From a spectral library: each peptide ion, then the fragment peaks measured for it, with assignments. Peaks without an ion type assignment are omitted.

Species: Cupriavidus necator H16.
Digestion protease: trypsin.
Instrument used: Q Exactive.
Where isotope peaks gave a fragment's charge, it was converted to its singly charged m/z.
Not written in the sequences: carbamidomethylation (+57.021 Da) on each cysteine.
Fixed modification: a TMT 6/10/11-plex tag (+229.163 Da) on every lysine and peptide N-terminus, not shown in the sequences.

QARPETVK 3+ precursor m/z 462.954
101.072[380] = immonium Q
112.088[669] = immonium R-NH3
230.172[3825] = intact tag
358.231[819] = b1
376.278[3251] = y1
429.269[568] = b2
475.347[845] = y2
568.342[1167] = b3-NH3
576.395[958] = y3
585.370[866] = b3
783.473[473] = a5
802.490[815] = y5
811.467[472] = b5
1386.854[9999] = p
Confidence: almost certain, 99%

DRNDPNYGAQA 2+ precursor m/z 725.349
101.072[920] = immonium Q
136.076[1417] = immonium Y
200.104[1870] = y2-H2O
201.088[1463] = y2-NH3
212.104[897] = int PN
218.115[702] = y2
230.171[1628] = intact tag
345.199[574] = b1
386.180[446] = int RND
462.723[375] = b6-NH3²⁺
552.768[281] = b7²⁺
680.827[380] = b10²⁺
713.342[1074] = b4-NH3
720.332[416] = y7
730.370[9999] = b4
924.435[607] = b6-NH3
941.463[1346] = b6
1161.550[2291] = b8
1204.591[1621] = a9
1232.587[1308] = b9
Confidence: almost certain, 99%